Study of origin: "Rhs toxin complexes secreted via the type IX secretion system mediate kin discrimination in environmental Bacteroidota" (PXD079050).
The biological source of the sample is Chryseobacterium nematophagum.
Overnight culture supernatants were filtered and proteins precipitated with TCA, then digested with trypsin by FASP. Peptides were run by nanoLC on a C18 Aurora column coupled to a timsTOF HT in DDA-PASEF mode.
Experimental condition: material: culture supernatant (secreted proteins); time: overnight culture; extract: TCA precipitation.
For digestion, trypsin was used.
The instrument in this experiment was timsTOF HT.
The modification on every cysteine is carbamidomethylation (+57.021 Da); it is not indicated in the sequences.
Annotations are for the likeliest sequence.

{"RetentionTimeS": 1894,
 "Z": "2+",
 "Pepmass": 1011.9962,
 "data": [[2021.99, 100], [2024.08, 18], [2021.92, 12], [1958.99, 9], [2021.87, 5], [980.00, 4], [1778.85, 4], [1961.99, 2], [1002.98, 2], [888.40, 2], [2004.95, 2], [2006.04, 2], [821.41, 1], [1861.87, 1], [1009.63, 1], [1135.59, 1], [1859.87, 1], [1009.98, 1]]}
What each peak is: 888.40 [y7], 821.41 [b7], 1135.59 [b10], 1859.87 [b16-17], 1002.98 [prec-18^2+]
Plausible peptides:
  IESYQSISVKPM[Oxidation]YYGNK [tentative]
Measured neutral mass: 2021.978 Da